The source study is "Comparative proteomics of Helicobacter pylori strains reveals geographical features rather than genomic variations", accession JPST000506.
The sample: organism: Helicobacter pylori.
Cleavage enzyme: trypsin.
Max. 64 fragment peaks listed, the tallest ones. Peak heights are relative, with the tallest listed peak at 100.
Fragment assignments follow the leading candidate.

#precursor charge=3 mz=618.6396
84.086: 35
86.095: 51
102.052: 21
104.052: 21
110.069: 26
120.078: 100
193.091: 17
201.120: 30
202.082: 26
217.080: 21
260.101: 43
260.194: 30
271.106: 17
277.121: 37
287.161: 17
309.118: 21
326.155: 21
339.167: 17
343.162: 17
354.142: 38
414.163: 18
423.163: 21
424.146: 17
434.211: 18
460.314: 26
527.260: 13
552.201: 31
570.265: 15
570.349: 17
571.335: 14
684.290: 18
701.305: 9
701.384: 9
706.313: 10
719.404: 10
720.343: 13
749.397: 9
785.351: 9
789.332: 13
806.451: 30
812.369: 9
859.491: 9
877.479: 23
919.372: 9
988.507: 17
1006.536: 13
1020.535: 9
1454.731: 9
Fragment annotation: 260.194 (y2 +LK); 460.314 (y4 +SL); 719.404 (y6 +MQ); 806.451 (y7 +S); 877.479 (y8 +A); 1006.536 (y9 +E); 701.305 (b7); 570.349 (y5-H2O); 571.335 (y5-NH3); 701.384 (y6-H2O); 859.491 (y8-H2O); 988.507 (y9-H2O); 354.142 (b4-H2O); 684.290 (b7-NH3); 102.052 (a1); 86.095 (L/I immonium); 104.052 (M immonium)
Call: EGANSEIFEASMQSLLK, 90%
Formula: C79H128N20O29S | Calculated monoisotopic mass: 1852.8877 Da | Precursor error: +5.0 ppm | Cleavages seen: 7 of 16 | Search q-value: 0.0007 | Observed mass: 1852.897 Da